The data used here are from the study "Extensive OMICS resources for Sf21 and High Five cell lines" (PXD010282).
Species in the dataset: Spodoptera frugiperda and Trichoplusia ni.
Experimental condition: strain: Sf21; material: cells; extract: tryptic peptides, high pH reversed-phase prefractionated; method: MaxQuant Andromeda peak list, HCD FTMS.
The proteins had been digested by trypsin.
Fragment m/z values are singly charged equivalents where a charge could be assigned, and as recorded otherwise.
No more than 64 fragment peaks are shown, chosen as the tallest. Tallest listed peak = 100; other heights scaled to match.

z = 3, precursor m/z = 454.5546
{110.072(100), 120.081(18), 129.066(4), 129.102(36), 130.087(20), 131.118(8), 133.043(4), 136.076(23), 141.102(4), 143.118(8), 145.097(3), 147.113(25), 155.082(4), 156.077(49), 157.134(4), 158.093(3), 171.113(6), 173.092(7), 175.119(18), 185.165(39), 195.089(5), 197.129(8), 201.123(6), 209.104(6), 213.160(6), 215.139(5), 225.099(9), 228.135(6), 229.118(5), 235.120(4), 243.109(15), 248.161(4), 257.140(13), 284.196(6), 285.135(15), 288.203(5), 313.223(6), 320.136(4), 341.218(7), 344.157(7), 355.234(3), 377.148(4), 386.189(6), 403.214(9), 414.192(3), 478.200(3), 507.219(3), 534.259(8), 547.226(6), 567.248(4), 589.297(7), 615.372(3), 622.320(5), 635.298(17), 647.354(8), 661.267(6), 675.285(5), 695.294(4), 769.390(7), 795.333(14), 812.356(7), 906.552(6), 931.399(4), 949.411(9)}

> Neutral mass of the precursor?
Mass (neutral) 1360.642 Da, computed as (m/z − 1.00728) × 3.

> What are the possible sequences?
* LVEAHGTFYTSH - 99%

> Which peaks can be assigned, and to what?
110.072 H immonium; 120.081 F immonium; 136.076 Y immonium; 156.077 y1; 185.165 a2; 195.089 int(HG); 201.123 int(VE-CO); 209.104 int(AH); 213.160 b2; 225.099 y2-H2O; 229.118 int(VE); 243.109 y2; 344.157 y3; 507.219 y4; 812.356 y7; 931.399 y8-H2O; 949.411 y8